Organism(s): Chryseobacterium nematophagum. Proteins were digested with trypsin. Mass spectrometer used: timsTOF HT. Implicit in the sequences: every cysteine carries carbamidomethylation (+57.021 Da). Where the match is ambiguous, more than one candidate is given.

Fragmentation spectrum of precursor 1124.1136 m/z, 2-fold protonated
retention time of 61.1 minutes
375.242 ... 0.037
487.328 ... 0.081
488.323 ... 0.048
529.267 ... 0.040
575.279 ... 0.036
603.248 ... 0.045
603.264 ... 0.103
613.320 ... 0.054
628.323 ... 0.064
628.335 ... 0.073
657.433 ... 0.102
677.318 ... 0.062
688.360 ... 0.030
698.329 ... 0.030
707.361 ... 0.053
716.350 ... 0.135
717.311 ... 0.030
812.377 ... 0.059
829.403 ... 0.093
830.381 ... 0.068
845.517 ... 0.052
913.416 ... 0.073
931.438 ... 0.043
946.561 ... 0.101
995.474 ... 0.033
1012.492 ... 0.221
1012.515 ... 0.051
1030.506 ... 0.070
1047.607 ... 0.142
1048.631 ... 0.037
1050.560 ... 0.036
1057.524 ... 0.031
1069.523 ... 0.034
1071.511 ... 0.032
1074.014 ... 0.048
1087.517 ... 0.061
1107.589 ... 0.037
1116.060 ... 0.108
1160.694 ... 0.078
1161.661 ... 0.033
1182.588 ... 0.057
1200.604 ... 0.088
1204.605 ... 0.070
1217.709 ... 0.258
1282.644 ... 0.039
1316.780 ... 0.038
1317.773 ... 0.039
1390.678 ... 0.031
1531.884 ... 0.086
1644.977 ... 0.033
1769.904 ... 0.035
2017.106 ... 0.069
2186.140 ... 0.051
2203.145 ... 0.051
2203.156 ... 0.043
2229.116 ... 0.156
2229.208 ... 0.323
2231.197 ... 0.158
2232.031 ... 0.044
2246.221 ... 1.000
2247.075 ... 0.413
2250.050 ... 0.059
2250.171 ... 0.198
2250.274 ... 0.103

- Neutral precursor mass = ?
  M = (m/z − 1.00728) × 2 = 2246.213 Da.

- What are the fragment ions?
  487.328 = y5, 657.433 = y7 +AV, 845.517 = y9 +ST, 946.561 = y10 +T, 1047.607 = y11 +T, 1160.694 = y12 +L, 1217.709 = y13 +G, 1316.780 = y14 +V, 1531.884 = y16 +NT, 1644.977 = y17 +L, 603.264 = b6, 716.350 = b7 +L, 830.381 = b8 +N, 931.438 = b9 +T, 1030.506 = b10 +V, 1087.517 = b11 +G, 1200.604 = b12 +L, 698.329 = b7-H2O, 812.377 = b8-H2O, 913.416 = b9-H2O, 1012.492 = b10-H2O, 1069.523 = b11-H2O, 1182.588 = b12-H2O, 1317.773 = y14 iso1

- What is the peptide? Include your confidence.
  {"SDASQ(+0.98)LLNTVGLTTSTAVLGAVK": "95%"}

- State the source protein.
  DUF4270 family protein (D1632_15710, A0A3M7L9W1), residues 64 to 86 (other genes whose proteins hold it: 1).

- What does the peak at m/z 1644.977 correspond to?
  The peak at m/z 1644.977 is y17: the last 17 residues (LNTVGLTTSTAVLGAVK), charge 1+.